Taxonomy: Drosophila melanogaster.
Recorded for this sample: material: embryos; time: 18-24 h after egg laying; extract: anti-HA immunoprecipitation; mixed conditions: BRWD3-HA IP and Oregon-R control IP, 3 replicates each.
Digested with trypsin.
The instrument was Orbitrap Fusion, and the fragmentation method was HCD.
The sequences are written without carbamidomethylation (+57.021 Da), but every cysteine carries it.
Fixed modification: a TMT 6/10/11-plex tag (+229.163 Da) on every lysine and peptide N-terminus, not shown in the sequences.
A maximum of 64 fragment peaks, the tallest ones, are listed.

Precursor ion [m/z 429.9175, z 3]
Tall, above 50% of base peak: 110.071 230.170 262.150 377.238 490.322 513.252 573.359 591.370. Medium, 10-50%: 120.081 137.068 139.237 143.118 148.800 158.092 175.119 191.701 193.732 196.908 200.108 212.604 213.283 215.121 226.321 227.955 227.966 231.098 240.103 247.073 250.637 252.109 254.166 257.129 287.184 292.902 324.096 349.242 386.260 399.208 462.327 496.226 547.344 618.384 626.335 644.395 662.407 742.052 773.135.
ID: FLTALNHSR (confidence 0.99)
Modified residues: only the fixed ones
Elemental formula: C55[13C]4H95N16[15N]O15
Monoisotopic mass: 1286.7298 Da
Precursor error: +0.7 ppm
Intensity explained: 71%
From protein: 2-oxoglutarate dehydrogenase, mitochondrial (Ogdh1, A8JNU6)
Residues: 965-973
Organism: Drosophila melanogaster
Precursor neutral mass: 1286.731 Da
Order taken from the database: none
Fragment matches: 110.071 = imm H | 120.081 = imm F | 158.092 = y1-NH3 | 175.119 = y1 | 200.108 = y3(2+) | 230.170 = intact tag | 252.109 = int NH | 257.129 = y4(2+) | 262.150 = y2 | 349.242 = a1 | 377.238 = b1 | 399.208 = y3 | 462.327 = a2 | 490.322 = b2 | 496.226 = y4-NH3 | 513.252 = y4 | 573.359 = b3-H2O | 591.370 = b3 | 626.335 = y5 | 644.395 = b4-H2O | 662.407 = b4